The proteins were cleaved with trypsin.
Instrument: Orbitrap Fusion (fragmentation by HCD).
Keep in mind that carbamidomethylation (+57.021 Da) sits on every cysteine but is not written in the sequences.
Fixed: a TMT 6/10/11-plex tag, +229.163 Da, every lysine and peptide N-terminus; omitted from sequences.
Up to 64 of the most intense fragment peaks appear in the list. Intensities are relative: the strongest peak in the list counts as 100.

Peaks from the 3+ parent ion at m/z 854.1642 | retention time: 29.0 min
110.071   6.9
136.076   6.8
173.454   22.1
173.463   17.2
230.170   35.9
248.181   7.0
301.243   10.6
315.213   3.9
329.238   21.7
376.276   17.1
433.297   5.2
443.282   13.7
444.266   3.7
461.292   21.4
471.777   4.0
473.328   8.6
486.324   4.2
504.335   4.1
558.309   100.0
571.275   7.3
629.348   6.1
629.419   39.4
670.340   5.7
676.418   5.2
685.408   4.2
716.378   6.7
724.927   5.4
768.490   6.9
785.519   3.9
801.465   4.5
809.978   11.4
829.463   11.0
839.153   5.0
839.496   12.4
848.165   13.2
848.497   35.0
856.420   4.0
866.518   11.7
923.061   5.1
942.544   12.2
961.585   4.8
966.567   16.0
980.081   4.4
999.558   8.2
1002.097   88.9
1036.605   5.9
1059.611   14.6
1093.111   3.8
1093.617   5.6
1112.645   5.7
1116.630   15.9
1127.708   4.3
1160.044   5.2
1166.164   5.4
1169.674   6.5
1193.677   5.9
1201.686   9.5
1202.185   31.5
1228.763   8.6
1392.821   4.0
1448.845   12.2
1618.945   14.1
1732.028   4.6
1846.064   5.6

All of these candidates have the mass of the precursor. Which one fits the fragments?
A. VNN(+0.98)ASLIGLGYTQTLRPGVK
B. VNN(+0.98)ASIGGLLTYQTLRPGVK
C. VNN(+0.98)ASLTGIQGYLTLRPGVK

Select A (VNN(+0.98)ASLIGLGYTQTLRPGVK). Ion types: b and y; matched: 27 for A, 20 for B and 18 for C.

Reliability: fairly high
Fragment matches:
* 558.31 = b3
* 1002.10 = y17++
* 629.42 = y4
* 230.17 = cleaved tag
* 848.50 = parent-NH3+++
* 329.24 = b1
* 376.28 = y1
* 1116.63 = y19++
* 1059.61 = y18++
* 1618.95 = y13
* 443.28 = b2
* 848.17 = parent-H2O+++
* 1448.85 = y11
* 942.54 = b7
* 866.52 = y14++
* 809.98 = y13++
* 829.46 = b6
* 301.24 = a1
* 1228.76 = y9
* 999.56 = b8
* 768.49 = y5-NH3
* 136.08 = Imm-Y
* 716.38 = b5
* 1169.67 = b10
* 629.35 = b4
* 1112.65 = b9
* 1093.62 = b19++ M+1
* 724.93 = y11++
* 923.06 = y15++
* 1732.03 = y14
* 801.47 = y13-NH3++
* 1127.71 = y8
* 315.21 = y4++
* 785.52 = y5
* 1093.11 = b19++